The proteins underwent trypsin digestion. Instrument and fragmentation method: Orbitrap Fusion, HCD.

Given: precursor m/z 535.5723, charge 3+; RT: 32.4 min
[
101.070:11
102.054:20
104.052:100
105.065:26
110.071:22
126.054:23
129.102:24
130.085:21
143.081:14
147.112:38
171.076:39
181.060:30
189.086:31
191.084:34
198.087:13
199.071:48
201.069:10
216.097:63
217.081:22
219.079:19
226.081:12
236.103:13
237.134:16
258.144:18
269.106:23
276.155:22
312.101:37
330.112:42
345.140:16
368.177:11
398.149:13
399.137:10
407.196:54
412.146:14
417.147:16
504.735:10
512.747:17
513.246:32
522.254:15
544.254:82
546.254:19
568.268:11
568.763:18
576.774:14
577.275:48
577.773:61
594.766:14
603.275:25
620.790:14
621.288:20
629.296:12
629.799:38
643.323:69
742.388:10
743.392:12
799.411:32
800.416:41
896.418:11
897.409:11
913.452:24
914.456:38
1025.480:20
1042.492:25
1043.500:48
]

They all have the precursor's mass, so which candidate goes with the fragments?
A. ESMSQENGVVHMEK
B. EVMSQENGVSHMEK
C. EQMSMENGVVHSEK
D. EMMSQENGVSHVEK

Chosen: A (ESMSQENGVVHMEK).

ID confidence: 0.99
Labelled peaks:
101.070  imm. Q
102.054  a1
104.052  imm. M
110.071  imm. H
129.102  y1-H2O
130.085  y1-NH3
147.112  y1
189.086  a2
191.084  int SM-CO
198.087  int SQ-H2O
199.071  b2-H2O
201.069  int SM-H2O
216.097  int SQ
217.081  b2
219.079  int SM
237.134  int VH
258.144  y2-H2O
269.106  int HM
276.155  y2
330.112  b3-H2O
345.140  int SQE
368.177  int VHM
398.149  int HME
407.196  y3
417.147  b4-H2O
512.747  y9-H2O 2+
544.254  y4
576.774  y10-H2O 2+
577.275  y10-NH3 2+
577.773  y10-NH3 2+ M+1
620.790  y11-NH3 2+
621.288  y11-NH3 2+ M+1
629.296  y11 2+
643.323  y5
742.388  y6
799.411  y7
896.418  y8-NH3
913.452  y8
1025.480  y9-NH3
1042.492  y9